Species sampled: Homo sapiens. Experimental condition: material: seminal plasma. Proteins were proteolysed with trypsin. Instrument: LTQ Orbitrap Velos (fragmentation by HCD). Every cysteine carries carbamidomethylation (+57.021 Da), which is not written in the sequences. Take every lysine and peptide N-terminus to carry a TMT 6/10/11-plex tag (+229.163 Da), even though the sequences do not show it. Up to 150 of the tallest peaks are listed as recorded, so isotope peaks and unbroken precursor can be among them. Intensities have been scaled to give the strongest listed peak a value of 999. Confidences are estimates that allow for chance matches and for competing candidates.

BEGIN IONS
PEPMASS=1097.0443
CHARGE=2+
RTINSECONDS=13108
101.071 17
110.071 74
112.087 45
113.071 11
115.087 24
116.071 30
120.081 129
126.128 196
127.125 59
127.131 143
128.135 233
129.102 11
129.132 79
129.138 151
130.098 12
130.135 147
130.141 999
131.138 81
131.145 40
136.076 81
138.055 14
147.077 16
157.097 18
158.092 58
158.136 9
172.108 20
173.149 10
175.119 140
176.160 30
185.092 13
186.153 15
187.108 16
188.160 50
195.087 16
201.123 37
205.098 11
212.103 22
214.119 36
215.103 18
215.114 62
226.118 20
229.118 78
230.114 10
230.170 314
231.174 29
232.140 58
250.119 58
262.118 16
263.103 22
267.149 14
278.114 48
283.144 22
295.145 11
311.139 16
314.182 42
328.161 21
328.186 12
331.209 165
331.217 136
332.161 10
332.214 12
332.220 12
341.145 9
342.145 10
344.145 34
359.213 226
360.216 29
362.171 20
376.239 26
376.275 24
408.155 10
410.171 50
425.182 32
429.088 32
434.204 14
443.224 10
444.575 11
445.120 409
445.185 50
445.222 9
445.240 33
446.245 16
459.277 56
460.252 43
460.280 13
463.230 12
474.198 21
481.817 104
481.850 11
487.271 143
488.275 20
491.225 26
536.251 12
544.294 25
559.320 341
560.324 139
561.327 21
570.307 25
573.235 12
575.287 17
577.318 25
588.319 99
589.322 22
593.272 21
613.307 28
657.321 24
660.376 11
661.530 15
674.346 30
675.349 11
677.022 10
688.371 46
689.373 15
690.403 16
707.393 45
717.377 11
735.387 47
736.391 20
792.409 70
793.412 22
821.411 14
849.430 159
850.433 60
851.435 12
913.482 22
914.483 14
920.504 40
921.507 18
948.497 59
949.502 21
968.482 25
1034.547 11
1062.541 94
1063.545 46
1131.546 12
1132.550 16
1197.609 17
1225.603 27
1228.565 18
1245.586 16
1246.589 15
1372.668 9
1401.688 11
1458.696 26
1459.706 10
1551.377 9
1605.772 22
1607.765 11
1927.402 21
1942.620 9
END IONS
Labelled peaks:
- reporter ion, 130.14
- y5, 559.32
- cleaved tag, 230.17
- reporter ion, 128.14
- b1, 359.21
- reporter ion, 126.13
- y3, 331.21
- b6, 849.43
- reporter ion, 129.14
- reporter ion, 130.14
- b2, 487.27
- reporter ion, 127.13
- y1, 175.12
- y5 13C, 560.32
- a1, 331.22
- Imm-F, 120.08
- b3, 588.32
- b8, 1062.54
- Imm-Y, 136.08
- reporter ion, 131.14
- reporter ion, 129.13
- internal VE, 229.12
- b5, 792.41
- y2-NH3, 215.11
- b6 13C, 850.43
- b7, 948.50
- reporter ion, 127.13
- y1-NH3, 158.09
- y2, 232.14
- internal NY-CO, 250.12
- a2, 459.28
- internal FFD, 410.17
- internal NY, 278.11
- b4, 735.39
- b8 13C, 1063.55
- a4, 707.39
- Imm-R-NH3, 112.09
- y4, 460.25
- y3-NH3, 314.18
- reporter ion, 131.15
- a7, 920.50
- internal VE-CO, 201.12
- internal VN, 214.12
- internal DVE, 344.15
- internal NYF, 425.18
- y6, 674.35
- cleaved tag 13C, 231.17
- b1 13C, 360.22
- b9, 1225.60
- y13, 1458.70
- y8, 968.48
- b3-H2O, 570.31
- y6-NH3, 657.32
- internal YF-CO, 283.14
- internal FD, 263.10
- b5 13C, 793.41
- internal QT-H2O, 212.10
- y14, 1605.77
- b3 13C, 589.32
- internal GGVN, 328.16
- y5 13C2, 561.33
- b7 13C, 949.50
- b2 13C, 488.28
- internal FDV, 362.17
- b4 13C, 736.39
- a7 13C, 921.51
- y10-NH3, 1228.57
- internal GV, 157.10
- internal DV, 215.10
- a9, 1197.61
- Imm-Q, 101.07
- internal YF, 311.14
- y10, 1245.59
- y9 13C, 1132.55
- internal FGG, 262.12
- internal DV-CO, 187.11
- y10 13C, 1246.59
- internal QTFG, 434.20
- y7, 821.41
- internal FF-CO, 267.15
- a2 13C, 460.28
- y9, 1131.55
- b6 13C2, 851.44
- y3 13C, 332.21
- internal VEV, 328.19
- internal YFFD, 573.24
- a1 13C, 332.22
- internal FF, 295.15
- b4-H2O, 717.38
- a8, 1034.55
- y6 13C, 675.35
- internal FG, 205.10
- internal GV-CO, 129.10
- y12, 1401.69
- internal QT, 230.11
- y4-NH3, 443.22
- y13 13C, 1459.71
- b10, 1372.67
What it could be: {"EQTFGGVNYFFDVEVGR": 0.99}
Mods: only the fixed ones; Molecular formula: C98[13C]4H146N23[15N]O30; Share of listed intensity explained: 81%; Cleavages seen: 16 of 16; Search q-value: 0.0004; Protein: Cystatin-S (CST4, P01036); Species: Homo sapiens; Neutral mass: 2192.074 Da; Residues whose order the peaks leave open: none